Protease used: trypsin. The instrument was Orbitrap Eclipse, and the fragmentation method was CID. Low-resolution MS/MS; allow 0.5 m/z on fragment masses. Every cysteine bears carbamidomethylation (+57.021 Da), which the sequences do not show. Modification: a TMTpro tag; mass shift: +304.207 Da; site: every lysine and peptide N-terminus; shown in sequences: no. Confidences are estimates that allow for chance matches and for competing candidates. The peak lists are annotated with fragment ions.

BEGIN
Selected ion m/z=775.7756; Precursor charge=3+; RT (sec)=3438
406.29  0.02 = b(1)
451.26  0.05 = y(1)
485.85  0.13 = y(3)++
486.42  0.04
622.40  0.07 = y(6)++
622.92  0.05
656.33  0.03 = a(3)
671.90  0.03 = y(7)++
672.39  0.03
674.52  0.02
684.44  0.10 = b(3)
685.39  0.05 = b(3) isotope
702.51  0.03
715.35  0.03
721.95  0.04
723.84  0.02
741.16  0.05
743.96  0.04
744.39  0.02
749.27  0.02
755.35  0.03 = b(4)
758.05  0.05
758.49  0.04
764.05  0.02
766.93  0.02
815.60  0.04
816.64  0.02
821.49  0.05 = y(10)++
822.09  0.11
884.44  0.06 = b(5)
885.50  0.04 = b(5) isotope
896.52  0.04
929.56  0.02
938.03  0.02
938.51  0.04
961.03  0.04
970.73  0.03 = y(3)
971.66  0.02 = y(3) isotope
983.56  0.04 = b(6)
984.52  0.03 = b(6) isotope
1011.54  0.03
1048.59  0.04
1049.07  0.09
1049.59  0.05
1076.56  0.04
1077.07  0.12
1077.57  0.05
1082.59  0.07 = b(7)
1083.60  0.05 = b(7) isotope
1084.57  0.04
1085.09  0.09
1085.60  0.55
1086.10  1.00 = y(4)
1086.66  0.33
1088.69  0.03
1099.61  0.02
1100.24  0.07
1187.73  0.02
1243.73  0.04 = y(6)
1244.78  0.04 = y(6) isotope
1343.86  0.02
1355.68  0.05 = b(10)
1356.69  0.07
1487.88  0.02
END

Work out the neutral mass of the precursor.
It is 2324.305 Da, since (m/z − 1.00728) × 3 gives that value.

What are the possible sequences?
1. TYDAEVVGTDSKK: 99%

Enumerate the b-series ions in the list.
b1, b3, b4, b5, b6, b7 and b10.